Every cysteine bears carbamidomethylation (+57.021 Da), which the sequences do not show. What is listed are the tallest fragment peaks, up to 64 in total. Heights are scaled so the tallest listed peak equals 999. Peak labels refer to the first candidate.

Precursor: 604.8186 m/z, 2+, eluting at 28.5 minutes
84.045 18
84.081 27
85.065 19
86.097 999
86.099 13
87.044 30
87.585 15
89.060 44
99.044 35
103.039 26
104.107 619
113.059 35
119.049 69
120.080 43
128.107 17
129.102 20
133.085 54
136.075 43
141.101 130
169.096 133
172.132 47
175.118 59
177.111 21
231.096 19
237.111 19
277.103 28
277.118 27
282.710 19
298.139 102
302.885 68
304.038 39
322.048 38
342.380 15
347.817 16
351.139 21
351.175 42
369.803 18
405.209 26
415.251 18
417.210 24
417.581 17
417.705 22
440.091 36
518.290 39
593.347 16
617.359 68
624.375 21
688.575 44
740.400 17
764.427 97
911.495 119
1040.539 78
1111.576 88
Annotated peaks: 175.12 -> y1 +R; 405.21 -> y3 +TE; 518.29 -> y4 +L; 617.36 -> y5 +V; 764.43 -> y6 +F; 911.50 -> y7 +F; 1040.54 -> y8 +E; 1111.58 -> y9 +A; 169.10 -> b2 +PA; 298.14 -> b3 +E; 141.10 -> a2; 231.10 -> TE internal; 277.12 -> EF internal; 84.05 -> imm E-H2O; 86.10 -> imm L/I; 120.08 -> imm F
Peptide: PAEFFVLTER 99%
Mods: none
Chemical formula: C57H85N13O16
Precursor error: -0.9 ppm
Cleavages seen: 8 of 9
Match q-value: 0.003
Source protein: Small ribosomal subunit protein mS26 (Mrps26, Q80ZS3)
Protein positions: 50-59
Protein's organism: Mus musculus
Measured neutral mass: 1207.623 Da
Specificity: one end was not made by the enzyme
Order not fixed by the main ion series: T8-E9

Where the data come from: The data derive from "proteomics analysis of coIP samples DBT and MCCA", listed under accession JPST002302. The sample analysed here came from Mus musculus. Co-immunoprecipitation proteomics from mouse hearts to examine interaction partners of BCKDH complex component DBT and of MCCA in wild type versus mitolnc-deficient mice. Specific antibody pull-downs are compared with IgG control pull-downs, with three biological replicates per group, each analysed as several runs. Sample details: genotype: wild type; treatment: anti-DBT antibody pull-down. The proteins underwent trypsin digestion. Data were collected with HCD fragmentation on Q Exactive.